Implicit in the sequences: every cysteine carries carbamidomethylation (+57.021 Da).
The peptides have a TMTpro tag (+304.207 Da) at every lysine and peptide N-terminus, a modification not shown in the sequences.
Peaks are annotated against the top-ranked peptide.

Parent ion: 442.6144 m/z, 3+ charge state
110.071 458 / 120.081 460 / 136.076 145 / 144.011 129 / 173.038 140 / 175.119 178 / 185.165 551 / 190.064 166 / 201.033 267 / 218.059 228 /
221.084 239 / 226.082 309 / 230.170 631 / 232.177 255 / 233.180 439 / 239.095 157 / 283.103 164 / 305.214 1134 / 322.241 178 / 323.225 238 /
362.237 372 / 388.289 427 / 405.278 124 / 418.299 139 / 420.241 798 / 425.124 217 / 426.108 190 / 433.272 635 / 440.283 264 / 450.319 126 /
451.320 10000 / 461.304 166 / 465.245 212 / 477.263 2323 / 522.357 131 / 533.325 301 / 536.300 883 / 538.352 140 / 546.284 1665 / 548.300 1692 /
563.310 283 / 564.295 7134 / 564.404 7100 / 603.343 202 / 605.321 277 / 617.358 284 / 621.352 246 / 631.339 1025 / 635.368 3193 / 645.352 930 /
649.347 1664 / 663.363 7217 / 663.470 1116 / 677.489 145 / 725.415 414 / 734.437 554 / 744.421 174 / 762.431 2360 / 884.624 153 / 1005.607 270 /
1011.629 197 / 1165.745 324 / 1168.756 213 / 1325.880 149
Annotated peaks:
305.21 → tag ion
362.24 → b1+
451.32 → y1+
477.26 → b2+
536.30 → a3+
546.28 → b3-H2O+
564.30 → b3+
564.40 → y2+
635.37 → a4+
645.35 → b4-H2O+
663.36 → b4+
663.47 → y3+
734.44 → a5+
744.42 → b5-H2O+
762.43 → b5+
Leading candidate: GDSVVLK (confidence 99%)
Elemental formula: C47[13C]14H106N10[15N]4O17
Precursor mass error: +0.2 ppm
Explained intensity: 73%
Residues the ladder does not order: none

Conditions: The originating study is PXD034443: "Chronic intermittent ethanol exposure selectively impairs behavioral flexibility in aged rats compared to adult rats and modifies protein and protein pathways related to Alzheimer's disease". Sample source (organism): Rattus norvegicus. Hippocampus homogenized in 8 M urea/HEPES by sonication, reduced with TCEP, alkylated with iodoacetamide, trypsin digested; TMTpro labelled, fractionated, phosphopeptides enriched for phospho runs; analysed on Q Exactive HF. Recorded for this sample: material: hippocampus; time: aged (70 weeks old at start); tmt mix: ethanol gavage and water gavage rats; fraction: 4. Proteins were digested with trypsin. Instrument | Q Exactive HF.